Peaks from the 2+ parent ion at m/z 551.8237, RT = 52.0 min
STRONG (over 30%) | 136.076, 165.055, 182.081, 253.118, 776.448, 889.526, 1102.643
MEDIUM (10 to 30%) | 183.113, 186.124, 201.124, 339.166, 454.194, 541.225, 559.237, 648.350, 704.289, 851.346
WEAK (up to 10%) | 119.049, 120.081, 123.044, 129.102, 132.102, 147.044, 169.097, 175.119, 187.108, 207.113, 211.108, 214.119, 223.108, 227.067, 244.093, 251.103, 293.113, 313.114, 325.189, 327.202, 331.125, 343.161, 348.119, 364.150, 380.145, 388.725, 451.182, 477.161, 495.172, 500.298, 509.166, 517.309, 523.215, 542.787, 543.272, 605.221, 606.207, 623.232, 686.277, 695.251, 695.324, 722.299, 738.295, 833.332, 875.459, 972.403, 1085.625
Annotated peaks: y1 +R at 175.12; y4 +IQT at 517.31; y5 +M at 648.35; y6 +K at 776.45; y6++ at 388.73; y7 +I at 889.53; b2 +NV at 214.12; b3 +I at 327.20; a2 at 186.12; parent at 1102.64
Potential peptides:
1. NVIKMIQTR | 99%
Calculated monoisotopic mass: 1101.6328 Da; Share of listed intensity explained: 27%; Cleavages seen: 5 of 8; Organism: Homo sapiens; Stretches of unproven order: N1-V2, I6-T8

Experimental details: Sampled organism(s): Homo sapiens. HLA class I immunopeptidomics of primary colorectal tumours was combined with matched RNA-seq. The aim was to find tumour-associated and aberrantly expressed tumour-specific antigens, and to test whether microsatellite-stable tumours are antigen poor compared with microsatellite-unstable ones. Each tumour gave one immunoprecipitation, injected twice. Experimental condition: material: primary tumor tissue (colon); clinical group: colorectal adenocarcinoma; extract: HLA class I peptides (W6/32 immunoprecipitation). The peptides were not produced by a protease digestion step. MS/MS acquired on Orbitrap Ascend.